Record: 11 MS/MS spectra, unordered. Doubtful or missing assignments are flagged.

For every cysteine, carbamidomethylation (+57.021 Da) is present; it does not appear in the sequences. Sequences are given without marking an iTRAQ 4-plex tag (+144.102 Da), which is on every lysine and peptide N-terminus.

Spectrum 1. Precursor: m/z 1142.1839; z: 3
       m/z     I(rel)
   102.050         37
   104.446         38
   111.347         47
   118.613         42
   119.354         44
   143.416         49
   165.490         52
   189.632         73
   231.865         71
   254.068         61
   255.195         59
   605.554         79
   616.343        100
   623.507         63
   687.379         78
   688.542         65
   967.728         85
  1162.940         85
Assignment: unknown

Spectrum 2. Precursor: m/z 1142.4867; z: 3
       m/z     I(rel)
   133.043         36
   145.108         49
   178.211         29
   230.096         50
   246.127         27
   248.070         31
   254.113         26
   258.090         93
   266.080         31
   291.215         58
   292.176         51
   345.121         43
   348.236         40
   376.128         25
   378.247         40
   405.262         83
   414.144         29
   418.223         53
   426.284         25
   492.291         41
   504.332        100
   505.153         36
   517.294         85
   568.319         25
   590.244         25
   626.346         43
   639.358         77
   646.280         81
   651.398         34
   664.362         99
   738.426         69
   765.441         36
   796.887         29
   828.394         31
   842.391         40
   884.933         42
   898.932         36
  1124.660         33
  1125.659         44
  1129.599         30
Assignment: no reliable match

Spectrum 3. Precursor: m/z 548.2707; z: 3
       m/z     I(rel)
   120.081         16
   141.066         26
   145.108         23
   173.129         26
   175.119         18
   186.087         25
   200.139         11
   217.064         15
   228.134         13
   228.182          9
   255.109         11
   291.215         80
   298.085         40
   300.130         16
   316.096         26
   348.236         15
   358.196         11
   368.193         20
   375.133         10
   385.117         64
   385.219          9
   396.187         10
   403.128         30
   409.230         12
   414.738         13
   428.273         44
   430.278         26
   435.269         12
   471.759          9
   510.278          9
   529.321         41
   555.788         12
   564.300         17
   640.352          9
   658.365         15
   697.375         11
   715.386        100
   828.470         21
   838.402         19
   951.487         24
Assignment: no reliable match

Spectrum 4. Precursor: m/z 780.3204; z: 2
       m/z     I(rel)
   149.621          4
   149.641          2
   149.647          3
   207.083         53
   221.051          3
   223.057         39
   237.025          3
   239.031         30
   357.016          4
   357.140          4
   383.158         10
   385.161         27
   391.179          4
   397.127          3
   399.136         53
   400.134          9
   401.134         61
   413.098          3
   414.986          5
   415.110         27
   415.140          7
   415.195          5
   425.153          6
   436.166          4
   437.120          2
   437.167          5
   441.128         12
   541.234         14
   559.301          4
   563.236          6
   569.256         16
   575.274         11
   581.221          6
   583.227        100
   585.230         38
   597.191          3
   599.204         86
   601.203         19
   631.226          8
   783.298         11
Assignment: unidentified

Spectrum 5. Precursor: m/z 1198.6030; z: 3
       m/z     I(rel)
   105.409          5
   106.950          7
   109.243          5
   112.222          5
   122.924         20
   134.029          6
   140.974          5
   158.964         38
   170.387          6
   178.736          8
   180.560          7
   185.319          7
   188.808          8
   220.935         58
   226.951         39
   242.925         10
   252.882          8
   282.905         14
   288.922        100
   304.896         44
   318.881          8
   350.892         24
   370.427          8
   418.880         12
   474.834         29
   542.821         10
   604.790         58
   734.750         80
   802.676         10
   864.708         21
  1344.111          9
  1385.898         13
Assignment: none found

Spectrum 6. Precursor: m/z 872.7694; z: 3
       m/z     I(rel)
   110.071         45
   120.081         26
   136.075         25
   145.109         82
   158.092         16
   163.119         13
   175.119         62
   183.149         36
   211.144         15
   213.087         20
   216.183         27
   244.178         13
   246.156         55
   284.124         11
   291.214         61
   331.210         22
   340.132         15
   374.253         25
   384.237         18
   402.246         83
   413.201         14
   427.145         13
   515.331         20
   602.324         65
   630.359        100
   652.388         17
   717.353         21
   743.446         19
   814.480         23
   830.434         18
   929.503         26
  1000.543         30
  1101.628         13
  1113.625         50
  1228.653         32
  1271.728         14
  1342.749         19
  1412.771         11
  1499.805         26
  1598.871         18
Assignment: no peptide assigned

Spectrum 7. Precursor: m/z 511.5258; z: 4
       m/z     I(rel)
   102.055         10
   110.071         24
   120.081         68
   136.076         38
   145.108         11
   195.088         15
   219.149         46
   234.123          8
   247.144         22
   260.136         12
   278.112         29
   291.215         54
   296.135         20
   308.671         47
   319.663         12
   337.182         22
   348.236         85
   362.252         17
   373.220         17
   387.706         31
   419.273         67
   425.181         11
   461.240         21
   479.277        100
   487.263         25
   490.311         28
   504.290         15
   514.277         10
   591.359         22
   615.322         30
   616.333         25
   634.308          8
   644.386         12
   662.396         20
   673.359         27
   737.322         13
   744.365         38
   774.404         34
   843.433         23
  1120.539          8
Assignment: unidentified

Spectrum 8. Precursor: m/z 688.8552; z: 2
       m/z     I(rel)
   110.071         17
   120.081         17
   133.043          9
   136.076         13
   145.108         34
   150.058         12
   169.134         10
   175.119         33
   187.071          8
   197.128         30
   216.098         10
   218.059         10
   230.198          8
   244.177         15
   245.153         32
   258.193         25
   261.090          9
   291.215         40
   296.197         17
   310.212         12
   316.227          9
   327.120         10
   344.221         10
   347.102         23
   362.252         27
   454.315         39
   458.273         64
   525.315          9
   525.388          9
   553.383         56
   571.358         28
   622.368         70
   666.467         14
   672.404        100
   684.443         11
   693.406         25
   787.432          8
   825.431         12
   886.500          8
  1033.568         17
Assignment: LPVVISQCGEM (favoured, 80%)
Assigned peaks: [(133.043, "imm. C(cam)"), (145.108, "intact tag"), (150.058, "y(1)"), (230.198, "a(1)"), (258.193, "b(1)"), (261.090, "y(2)-H2O"), (454.315, "b(3)"), (525.388, "a(4)"), (553.383, "b(4)"), (666.467, "b(5)")]

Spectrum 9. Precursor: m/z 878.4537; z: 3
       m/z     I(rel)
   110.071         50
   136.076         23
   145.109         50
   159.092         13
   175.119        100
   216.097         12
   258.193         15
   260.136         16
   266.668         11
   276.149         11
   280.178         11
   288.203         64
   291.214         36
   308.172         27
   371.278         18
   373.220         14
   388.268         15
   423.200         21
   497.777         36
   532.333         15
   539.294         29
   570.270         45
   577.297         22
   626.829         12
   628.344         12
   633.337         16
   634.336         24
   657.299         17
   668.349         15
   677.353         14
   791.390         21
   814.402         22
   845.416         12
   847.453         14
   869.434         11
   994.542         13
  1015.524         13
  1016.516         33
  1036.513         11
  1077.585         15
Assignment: no peptide assigned

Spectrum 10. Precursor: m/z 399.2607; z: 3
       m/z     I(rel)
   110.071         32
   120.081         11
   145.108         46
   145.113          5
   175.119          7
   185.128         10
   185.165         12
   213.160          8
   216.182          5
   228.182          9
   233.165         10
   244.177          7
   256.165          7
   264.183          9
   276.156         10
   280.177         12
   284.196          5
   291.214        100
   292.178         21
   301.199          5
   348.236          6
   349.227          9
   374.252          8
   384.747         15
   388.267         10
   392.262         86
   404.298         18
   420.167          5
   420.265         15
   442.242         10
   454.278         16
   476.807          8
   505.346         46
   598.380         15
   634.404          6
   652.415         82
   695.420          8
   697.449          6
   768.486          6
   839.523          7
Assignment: IQLVHGLK (uncertain, 40%)
Assigned peaks: [(110.071, "imm. H"), (145.108, "intact tag"), (291.214, "y(1)"), (349.227, "y(5)(2+)"), (404.298, "y(2)"), (598.380, "y(4)"), (697.449, "y(5)")]

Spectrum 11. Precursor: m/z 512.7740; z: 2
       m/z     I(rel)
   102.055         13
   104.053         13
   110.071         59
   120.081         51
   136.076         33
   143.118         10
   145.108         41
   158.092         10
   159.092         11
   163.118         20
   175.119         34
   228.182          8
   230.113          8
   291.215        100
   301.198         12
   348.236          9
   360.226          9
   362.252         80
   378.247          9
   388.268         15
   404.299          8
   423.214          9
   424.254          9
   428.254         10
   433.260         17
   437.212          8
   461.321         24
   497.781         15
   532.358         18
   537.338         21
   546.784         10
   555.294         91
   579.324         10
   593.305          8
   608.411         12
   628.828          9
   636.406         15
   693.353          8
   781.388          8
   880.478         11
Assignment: VSDFGLSR (uncertain, 60%)
Assigned peaks: [(120.081, "imm. F"), (145.108, "intact tag"), (158.092, "y(1)-NH3"), (175.119, "y(1)"), (579.324, "y(5)"), (593.305, "b(4)"), (781.388, "y(7)")]

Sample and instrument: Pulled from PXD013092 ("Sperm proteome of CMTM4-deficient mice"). Species: Mus musculus. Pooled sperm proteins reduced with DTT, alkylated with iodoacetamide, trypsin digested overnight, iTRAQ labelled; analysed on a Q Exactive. The protease used was trypsin. The mass spectrometer used for acquisition was Q Exactive.